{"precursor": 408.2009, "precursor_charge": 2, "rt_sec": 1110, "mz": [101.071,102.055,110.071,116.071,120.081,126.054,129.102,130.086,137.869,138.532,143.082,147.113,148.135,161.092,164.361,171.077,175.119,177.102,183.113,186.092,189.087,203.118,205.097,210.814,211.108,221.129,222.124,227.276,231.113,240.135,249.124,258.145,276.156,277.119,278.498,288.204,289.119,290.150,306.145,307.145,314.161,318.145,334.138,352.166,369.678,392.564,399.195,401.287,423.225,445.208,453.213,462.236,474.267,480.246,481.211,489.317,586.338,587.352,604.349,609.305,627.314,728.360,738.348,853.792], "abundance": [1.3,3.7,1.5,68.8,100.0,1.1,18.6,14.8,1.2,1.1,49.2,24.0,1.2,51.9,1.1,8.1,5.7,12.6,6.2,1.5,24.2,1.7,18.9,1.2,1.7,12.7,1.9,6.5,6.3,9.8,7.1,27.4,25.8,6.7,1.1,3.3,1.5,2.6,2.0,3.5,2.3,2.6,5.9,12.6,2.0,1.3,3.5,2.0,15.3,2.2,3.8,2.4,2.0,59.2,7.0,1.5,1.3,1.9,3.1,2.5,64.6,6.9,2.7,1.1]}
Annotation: [(147.113, "y1 +K"), (276.156, "y2 +E"), (423.225, "y3 +F"), (480.246, "y4 +G"), (627.314, "y5 +F"), (314.161, "y5(2+)"), (728.360, "y6 +T"), (189.087, "b2 +ST"), (129.102, "y1-18"), (130.086, "y1-17"), (258.145, "y2-18"), (462.236, "y4-18"), (609.305, "y5-18"), (171.077, "b2-18"), (318.145, "b3-18"), (161.092, "a2"), (399.195, "p-18(2+)"), (177.102, "int. FG-28"), (205.097, "int. FG"), (221.129, "int. TF-28"), (231.113, "int. TF-18"), (249.124, "int. TF"), (277.119, "int. FE"), (306.145, "int. TFG"), (334.138, "int. GFE"), (352.166, "int. FGF"), (453.213, "int. TFGF"), (481.211, "int. FGFE"), (102.055, "imm E"), (120.081, "imm F")]
Assignment: STFGFEK [firm, 99%]
Mods: none
Calculated monoisotopic mass: 814.3861 Da
Intensity explained: 74%
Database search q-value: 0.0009
Precursor neutral mass: 814.387 Da
Order not fixed by the main ion series: none

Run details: Digestion: trypsin. The fragments were produced by HCD.